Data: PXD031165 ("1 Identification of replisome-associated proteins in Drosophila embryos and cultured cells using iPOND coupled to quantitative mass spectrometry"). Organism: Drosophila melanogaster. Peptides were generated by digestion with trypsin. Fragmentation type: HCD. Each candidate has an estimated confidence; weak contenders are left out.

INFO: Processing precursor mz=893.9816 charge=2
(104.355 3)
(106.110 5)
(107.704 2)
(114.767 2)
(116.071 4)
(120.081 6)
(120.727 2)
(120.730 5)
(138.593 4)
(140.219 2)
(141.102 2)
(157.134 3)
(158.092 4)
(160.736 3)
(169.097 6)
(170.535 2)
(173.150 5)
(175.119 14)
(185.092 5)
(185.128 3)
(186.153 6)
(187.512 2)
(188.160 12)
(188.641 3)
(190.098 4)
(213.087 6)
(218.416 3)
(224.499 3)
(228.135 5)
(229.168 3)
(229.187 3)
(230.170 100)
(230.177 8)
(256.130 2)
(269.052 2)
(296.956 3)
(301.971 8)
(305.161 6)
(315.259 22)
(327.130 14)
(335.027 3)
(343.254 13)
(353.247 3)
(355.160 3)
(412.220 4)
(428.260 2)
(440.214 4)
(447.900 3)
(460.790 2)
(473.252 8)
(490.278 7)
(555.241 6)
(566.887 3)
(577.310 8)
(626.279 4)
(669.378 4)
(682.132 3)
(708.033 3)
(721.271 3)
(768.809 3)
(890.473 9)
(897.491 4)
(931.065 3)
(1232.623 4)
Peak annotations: 175.119 y1; 490.278 y4; 577.310 y5; 890.473 y8; 1232.623 y11; 343.254 b1; 669.378 b4; 897.491 b6; 158.092 y1-NH3; 305.161 y2-NH3; 473.252 y4-NH3; 315.259 a1; 256.130 SPA internal; 327.130 PDN internal; 440.214 PDNL internal; 555.241 PDNLD internal; 626.279 PDNLDA internal; 120.081 immonium F; 230.170 tag ion
Leading candidate: (+229.16)-IPDNLDAIESPAFR
How sure: 0.99
Chemical formula: C77[13C]4H128N19[15N]O25
Calculated monoisotopic mass: 1785.9464 Da
Precursor error: +1.3 ppm
Matched intensity: 59%
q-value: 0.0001
Organism: Drosophila melanogaster